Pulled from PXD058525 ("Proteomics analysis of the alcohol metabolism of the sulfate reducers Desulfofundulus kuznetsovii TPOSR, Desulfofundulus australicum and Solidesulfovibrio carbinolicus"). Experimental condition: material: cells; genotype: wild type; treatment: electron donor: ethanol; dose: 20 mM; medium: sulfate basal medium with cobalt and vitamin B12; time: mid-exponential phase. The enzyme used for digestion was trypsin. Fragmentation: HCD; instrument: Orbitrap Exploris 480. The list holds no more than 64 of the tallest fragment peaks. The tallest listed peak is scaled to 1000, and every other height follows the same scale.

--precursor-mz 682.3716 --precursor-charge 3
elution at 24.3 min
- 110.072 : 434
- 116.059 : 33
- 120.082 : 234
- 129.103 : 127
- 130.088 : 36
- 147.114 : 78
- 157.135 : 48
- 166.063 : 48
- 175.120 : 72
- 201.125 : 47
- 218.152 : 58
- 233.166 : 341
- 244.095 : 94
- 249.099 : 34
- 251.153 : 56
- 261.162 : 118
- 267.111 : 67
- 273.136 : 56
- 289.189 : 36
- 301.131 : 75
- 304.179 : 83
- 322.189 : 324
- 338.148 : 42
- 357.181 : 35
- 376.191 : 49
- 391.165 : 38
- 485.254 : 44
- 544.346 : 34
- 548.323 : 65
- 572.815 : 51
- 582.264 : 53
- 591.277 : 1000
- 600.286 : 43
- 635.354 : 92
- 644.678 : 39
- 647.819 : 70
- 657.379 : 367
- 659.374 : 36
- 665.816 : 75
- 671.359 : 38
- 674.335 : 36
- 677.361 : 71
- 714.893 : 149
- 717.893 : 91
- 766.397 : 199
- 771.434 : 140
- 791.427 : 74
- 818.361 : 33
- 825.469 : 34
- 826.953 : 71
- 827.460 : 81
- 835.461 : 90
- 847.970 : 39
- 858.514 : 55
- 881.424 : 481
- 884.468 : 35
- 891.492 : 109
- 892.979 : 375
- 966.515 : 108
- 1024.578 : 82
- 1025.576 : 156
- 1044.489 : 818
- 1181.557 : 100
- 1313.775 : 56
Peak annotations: 147.114 y1 +K, 218.152 y2 +A, 289.189 y3 +A, 544.346 y6 +AAL, 659.374 y7 +D, 858.514 y9 +AK, 657.379 y13^2+, 714.893 y14^2+ +D, 771.434 y15^2+ +L, 835.461 y16^2+ +Q, 892.979 y17^2+ +D, 966.515 y18^2+ +F, 644.678 y18^3+, 261.162 b2 +LF, 376.191 b3 +D, 129.103 y1-18, 130.088 y1-17, 201.125 y2-17, 826.953 y16-17^2+, 884.468 y17-17^2+, 233.166 a2, 357.181 int. DQL, 391.165 int. FDQ, 120.082 imm(F), 827.460 y16-17^2+ iso1
Matches: {"LFDQLDPTEKAKDAALAAK": 0.99}
Elemental formula: C91H149N23O30
Share of listed intensity explained: 34%
Bonds covered: 12 of 18
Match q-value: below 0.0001
Protein match: Acyl-CoA dehydrogenase (C3Y92_01775, A0A4P6HGH3)
Observed mass: 2044.093 Da
Residues whose order the peaks leave open: P7-K10, A11-K12, A14-L16
Likely also present: ALHYDMSPLYR, 2+, precursor 683.34. Ions: 175.120 y1, 322.189 b3, 485.254 b4, 548.323 y4, 600.286 b5, 635.354 y5, 766.397 y6, 818.361 b7, 881.424 y7, 1044.489 y8, 1181.557 y9